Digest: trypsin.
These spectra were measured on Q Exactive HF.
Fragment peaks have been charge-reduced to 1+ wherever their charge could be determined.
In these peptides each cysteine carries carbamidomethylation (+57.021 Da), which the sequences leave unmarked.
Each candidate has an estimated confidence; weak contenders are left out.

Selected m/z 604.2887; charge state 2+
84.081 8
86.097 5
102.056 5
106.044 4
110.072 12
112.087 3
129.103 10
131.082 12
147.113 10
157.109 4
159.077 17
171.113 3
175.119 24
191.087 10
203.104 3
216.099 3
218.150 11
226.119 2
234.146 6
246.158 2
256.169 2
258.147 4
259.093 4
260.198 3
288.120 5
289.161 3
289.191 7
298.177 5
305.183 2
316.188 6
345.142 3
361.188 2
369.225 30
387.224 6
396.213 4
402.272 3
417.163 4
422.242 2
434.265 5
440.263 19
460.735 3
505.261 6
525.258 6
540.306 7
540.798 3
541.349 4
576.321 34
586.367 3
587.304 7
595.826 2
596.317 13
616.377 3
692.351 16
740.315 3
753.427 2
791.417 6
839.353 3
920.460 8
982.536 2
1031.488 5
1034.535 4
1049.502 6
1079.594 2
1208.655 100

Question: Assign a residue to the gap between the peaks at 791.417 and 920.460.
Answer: The spacing of 129.043 matches glutamate (E), whose residue mass is 129.043.

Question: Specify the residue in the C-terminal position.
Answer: It is arginine (R).

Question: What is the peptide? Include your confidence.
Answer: SAEEVDHAPPR [99%]

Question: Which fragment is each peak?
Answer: {"175.119": "y(1)", "369.225": "y(3)", "440.263": "y(4)", "289.161": "y(5)(2+)", "692.351": "y(6)", "791.417": "y(7)", "396.213": "y(7)(2+)", "920.460": "y(8)", "460.735": "y(8)(2+)", "1049.502": "y(9)", "525.258": "y(9)(2+)", "159.077": "b(2)", "288.120": "b(3)", "417.163": "b(4)", "839.353": "b(8)", "157.109": "y(1)-H2O", "1031.488": "y(9)-H2O", "131.082": "a(2)", "102.056": "E immonium", "110.072": "H immonium", "112.087": "R-NH3 immonium"}

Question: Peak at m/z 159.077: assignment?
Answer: Peak at m/z 159.077, assigned b(2): the first 2 residues (SA), charge 1+.

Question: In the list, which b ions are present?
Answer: b2, b3, b4 and b8.

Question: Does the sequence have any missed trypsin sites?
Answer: Zero.

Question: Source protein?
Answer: Carbon monoxide dehydrogenase subunit G (CoxG) (SRIMR7_20780, A0ABY3Z820), residues 201 to 211.